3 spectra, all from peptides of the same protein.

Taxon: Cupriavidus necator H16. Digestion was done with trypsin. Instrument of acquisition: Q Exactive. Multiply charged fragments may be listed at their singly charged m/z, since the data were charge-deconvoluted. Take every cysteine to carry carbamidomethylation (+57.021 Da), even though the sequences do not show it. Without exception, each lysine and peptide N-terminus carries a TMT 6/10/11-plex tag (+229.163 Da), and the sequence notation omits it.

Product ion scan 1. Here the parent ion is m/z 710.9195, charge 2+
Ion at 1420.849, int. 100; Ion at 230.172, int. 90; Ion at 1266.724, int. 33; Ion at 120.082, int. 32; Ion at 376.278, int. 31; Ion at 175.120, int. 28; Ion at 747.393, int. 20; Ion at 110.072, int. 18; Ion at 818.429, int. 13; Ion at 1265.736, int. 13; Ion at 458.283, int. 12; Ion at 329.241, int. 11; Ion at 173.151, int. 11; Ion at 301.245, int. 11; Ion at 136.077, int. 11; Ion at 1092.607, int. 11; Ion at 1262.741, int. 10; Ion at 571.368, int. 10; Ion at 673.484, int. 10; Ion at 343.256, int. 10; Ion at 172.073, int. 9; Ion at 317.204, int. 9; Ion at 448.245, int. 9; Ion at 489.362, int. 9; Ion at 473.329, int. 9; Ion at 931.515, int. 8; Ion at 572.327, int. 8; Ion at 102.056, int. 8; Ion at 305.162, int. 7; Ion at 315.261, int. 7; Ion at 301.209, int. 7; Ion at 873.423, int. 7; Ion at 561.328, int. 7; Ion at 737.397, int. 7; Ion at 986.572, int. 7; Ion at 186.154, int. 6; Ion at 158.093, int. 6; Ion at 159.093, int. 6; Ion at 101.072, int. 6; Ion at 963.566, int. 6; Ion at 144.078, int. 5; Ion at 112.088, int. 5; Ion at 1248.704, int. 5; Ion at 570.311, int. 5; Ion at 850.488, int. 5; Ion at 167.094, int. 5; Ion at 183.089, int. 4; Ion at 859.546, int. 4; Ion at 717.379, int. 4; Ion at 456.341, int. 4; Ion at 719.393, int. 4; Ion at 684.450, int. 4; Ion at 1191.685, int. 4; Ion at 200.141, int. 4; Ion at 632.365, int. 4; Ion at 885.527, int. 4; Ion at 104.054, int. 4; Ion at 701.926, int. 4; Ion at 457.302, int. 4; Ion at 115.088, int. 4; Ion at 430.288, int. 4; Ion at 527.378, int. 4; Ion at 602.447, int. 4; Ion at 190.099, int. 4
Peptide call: VQ[Deamidated]LLGSGTIFR [near certain]
Fragment annotation: 112.088 is R-NH3 immonium, 120.082 is F immonium, 158.093 is y1-NH3, 175.120 is y1, 230.172 is tag ion, 301.245 is a1, 305.162 is y2-NH3, 329.241 is b1, 430.288 is a2, 458.283 is b2, 571.368 is b3, 684.450 is b4, 701.926 is p-H2O++, 719.393 is y7-H2O, 737.397 is y7, 850.488 is y8, 885.527 is b7, 963.566 is y9, 986.572 is b8, 1092.607 is y10, 1420.849 is p

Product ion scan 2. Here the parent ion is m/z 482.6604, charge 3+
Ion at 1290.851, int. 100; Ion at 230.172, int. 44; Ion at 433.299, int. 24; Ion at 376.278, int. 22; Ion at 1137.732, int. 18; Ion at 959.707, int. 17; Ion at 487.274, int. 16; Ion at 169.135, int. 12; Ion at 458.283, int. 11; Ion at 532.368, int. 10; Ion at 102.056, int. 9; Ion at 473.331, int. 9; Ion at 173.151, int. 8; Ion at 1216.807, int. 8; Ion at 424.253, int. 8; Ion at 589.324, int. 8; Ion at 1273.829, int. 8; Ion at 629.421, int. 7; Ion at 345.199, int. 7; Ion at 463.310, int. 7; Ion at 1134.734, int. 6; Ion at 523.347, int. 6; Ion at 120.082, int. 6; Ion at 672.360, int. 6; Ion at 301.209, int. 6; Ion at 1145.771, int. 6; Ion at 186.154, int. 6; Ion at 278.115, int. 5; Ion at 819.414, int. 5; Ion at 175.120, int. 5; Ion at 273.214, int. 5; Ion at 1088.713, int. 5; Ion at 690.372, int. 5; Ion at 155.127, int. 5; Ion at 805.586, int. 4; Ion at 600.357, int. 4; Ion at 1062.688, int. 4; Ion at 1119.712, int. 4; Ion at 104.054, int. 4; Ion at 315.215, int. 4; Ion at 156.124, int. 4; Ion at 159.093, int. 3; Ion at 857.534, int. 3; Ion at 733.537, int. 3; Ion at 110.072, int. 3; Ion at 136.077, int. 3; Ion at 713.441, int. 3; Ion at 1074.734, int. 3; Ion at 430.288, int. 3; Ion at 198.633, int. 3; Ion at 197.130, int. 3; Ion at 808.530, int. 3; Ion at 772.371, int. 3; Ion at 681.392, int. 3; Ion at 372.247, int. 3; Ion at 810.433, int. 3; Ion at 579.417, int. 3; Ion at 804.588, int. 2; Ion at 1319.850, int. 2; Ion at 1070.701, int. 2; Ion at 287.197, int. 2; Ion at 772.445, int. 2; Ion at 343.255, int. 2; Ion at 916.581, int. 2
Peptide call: AADLLKK [near certain]
Fragment annotation: 230.172 is tag ion, 273.214 is a1, 301.209 is b1, 372.247 is b2, 376.278 is y1, 487.274 is b3, 600.357 is b4, 713.441 is b5, 733.537 is y2, 959.707 is y4, 1070.701 is b6, 1074.734 is y5, 1145.771 is y6

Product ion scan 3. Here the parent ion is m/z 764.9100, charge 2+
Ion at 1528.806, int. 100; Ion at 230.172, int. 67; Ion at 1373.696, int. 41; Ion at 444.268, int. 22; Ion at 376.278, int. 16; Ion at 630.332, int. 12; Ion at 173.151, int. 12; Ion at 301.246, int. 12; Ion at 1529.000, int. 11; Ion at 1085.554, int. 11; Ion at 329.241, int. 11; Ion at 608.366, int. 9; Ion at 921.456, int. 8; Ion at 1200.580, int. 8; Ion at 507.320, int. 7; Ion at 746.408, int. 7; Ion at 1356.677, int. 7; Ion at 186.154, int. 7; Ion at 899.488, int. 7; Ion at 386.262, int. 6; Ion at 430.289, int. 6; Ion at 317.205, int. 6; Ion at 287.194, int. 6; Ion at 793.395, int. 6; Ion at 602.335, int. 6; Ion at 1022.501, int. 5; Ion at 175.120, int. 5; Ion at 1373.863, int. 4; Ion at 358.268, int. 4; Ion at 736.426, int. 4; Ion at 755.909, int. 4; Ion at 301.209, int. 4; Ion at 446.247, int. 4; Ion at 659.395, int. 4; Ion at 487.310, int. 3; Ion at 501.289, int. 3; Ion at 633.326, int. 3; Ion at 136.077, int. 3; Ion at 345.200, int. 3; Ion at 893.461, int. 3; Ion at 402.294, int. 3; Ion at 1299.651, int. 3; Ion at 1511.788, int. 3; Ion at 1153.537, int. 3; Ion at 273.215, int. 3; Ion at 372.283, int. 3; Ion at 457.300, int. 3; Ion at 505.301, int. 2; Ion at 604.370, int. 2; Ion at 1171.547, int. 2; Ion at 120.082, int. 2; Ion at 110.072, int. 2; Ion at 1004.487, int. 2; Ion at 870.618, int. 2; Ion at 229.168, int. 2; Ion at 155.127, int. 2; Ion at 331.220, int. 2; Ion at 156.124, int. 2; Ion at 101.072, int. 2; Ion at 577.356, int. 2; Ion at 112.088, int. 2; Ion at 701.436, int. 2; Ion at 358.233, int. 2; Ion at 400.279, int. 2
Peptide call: VDGEYQTMK [near certain]
Fragment annotation: 101.072 is Q immonium, 136.077 is Y immonium, 230.172 is tag ion, 301.246 is a1, 329.241 is b1, 358.268 is y1-H2O, 376.278 is y1, 444.268 is b2, 501.289 is b3, 507.320 is y2, 602.335 is a4, 608.366 is y3, 630.332 is b4, 736.426 is y4, 755.909 is p-H2O++, 793.395 is b5, 893.461 is a6, 899.488 is y5, 921.456 is b6, 1004.487 is b7-H2O, 1022.501 is b7, 1085.554 is y7, 1153.537 is b8, 1200.580 is y8, 1528.806 is p

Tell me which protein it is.
Pyruvate dehydrogenase E1 component (pdhA, Q59097).

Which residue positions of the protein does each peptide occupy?
VDGEYQTMK (325-333), VQLLGSGTIFR (734-744), AADLLKK (749-755).

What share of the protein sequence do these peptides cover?
Covered: 27 of 895 residues = 3%.